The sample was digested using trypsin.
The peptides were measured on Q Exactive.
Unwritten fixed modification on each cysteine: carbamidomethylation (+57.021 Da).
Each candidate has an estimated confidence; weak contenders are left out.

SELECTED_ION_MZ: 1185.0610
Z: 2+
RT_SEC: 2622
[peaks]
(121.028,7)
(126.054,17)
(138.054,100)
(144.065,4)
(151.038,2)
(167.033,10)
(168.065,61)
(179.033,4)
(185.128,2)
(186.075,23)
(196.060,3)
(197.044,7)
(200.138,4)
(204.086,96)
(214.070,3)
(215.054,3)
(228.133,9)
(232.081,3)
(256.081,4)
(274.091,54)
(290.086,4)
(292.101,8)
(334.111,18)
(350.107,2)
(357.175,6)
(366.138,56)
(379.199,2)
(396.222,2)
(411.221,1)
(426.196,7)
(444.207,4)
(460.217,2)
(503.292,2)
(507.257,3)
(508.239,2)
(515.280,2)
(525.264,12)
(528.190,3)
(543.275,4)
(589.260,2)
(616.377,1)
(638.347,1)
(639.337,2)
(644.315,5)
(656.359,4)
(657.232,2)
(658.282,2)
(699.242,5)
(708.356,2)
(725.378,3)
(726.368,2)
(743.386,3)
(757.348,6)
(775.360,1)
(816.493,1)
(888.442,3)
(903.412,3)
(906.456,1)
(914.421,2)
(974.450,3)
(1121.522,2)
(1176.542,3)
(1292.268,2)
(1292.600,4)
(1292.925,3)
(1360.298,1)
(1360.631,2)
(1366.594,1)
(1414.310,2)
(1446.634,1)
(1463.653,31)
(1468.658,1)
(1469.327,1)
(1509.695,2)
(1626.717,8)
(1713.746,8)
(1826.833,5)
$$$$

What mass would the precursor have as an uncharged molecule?
2368.107 Da, i.e. (m/z − 1.00728) × 2.

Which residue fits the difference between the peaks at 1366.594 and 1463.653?
The spacing of 97.059 matches proline (P), whose residue mass is 97.053.

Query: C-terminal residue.
Lysine, i.e. K.

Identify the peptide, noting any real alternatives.
NLESVLSYPMNFACVHQTMK
Confidence: high, 99%
Next best: -

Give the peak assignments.
200.138 a2, 228.133 b2, 357.175 b3, 379.199 y3, 426.196 b4-H2O, 444.207 b4, 507.257 y4, 515.280 a5, 525.264 b5-H2O, 543.275 b5, 638.347 b6-H2O, 639.337 b6-NH3, 644.315 y5, 656.359 b6, 725.378 b7-H2O, 726.368 b7-NH3, 743.386 b7, 888.442 b8-H2O, 903.412 y7, 906.456 b8, 974.450 y8, 1121.522 y9, 1176.542 prec-NH3++, 1366.594 y11, 1446.634 y12-NH3, 1463.653 y12, 1626.717 b14, 1713.746 y14, 1826.833 y15

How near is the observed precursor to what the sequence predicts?
We calculate m/z 1185.0580, so the error is +2.6 ppm.

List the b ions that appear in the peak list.
b2, b3, b4, b5, b6, b7, b8 and b14.

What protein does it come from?
Serpin family G member 1 (SERPING1, F7CZW9), residues 260 to 279.

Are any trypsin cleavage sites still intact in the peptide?
Zero.